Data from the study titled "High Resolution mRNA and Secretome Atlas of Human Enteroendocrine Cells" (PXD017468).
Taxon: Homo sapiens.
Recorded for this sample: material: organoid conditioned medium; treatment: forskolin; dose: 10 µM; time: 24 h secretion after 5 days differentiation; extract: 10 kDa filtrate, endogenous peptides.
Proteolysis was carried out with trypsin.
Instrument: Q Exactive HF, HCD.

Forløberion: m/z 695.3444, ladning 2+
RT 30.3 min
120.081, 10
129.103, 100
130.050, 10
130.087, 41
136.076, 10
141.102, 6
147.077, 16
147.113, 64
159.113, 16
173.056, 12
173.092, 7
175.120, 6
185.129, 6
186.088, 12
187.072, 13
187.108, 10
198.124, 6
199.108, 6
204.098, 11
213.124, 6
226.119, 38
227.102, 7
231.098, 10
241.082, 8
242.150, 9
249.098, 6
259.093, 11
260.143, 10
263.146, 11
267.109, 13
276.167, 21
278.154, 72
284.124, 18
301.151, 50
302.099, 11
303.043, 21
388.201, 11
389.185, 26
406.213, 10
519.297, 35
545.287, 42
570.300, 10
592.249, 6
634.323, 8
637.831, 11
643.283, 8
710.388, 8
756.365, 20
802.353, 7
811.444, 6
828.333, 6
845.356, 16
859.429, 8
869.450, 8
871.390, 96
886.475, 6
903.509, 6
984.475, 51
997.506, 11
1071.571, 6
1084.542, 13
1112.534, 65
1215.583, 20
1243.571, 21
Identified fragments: {"y_1-H2O": 129.103, "y_1-NH3": 130.087, "y_1": 147.113, "b_2": 173.056, "GQ internal": 186.088, "GE internal": 187.072, "IQ internal": 242.150, "y_2-H2O": 260.143, "y_2": 278.154, "b_3": 302.099, "y_3-H2O": 388.201, "y_3-NH3": 389.185, "y_3": 406.213, "y_4": 519.297, "y_5": 634.323, "y_11++": 637.831, "b_6": 643.283, "b_7": 756.365, "b_8": 871.390, "y_7-NH3": 886.475, "y_7": 903.509, "b_9": 984.475, "y_9-NH3": 1071.571, "a_10": 1084.542, "b_10": 1112.534, "a_11": 1215.583, "b_11": 1243.571}
Possible sequences:
1. DGEGQRIDIQMK (99%)
Modifications: none; Formula: C56H96N18O21S; Theoretical neutral mass: 1388.6718 Da; Intensity explained: 62%; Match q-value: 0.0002; Protein match: Filamin-B (FLNB, O75369); Location: 686-697; Organism: Homo sapiens; Observed mass: 1388.674 Da